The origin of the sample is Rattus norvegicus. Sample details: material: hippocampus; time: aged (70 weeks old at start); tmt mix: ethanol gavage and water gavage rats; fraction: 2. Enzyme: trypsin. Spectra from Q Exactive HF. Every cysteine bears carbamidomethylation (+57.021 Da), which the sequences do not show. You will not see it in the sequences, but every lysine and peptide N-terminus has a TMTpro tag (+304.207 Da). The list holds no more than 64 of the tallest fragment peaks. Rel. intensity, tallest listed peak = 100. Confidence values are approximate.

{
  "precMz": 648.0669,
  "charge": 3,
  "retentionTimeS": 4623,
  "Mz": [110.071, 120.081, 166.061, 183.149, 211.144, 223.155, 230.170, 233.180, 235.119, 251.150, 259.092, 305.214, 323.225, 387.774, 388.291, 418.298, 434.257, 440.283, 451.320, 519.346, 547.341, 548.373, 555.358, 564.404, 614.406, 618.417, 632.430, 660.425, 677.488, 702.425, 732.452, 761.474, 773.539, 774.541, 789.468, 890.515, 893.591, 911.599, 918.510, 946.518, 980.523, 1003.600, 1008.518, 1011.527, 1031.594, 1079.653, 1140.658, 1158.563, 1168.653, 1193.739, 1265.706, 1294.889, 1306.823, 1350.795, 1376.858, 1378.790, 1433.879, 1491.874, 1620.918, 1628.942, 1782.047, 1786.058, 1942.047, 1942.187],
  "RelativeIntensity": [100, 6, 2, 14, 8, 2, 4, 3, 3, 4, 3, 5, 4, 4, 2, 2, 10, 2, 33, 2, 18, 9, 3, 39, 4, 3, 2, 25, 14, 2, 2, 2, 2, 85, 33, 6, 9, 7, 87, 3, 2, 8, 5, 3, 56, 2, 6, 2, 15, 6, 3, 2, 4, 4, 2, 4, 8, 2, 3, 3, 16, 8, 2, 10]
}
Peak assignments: 451.320 (y1 +K), 564.404 (y2 +I), 677.488 (y3 +I), 774.541 (y4 +P), 387.774 (y4++), 911.599 (y5 +H), 434.257 (b1 +E), 547.341 (b2 +L), 660.425 (b3 +I), 789.468 (b4 +E), 918.510 (b5 +E), 1031.594 (b6 +L), 1168.653 (b7 +H), 1265.706 (b8 +P), 1378.790 (b9 +I), 1491.874 (b10 +I), 519.346 (a2), 632.430 (a3), 761.474 (a4), 890.515 (a5), 1003.600 (a6), 1140.658 (a7), 1350.795 (a9), 1942.187 (precursor), 183.149 (int. PI-CO), 211.144 (int. PI), 223.155 (int. LH-CO), 235.119 (int. HP), 251.150 (int. LH), 259.092 (int. EE), 110.071 (immonium H), 305.214 (intact tag)
Call: ELIEELHPIIK (high, 99%)
PTMs: only the fixed ones
Formula: C78[13C]14H154N16[15N]4O24
Monoisotopic mass: 1941.1796 Da
Precursor error: -0.4 ppm
Matched intensity: 83%
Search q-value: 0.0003
Measured neutral mass: 1941.179 Da
Residues the ladder does not order: none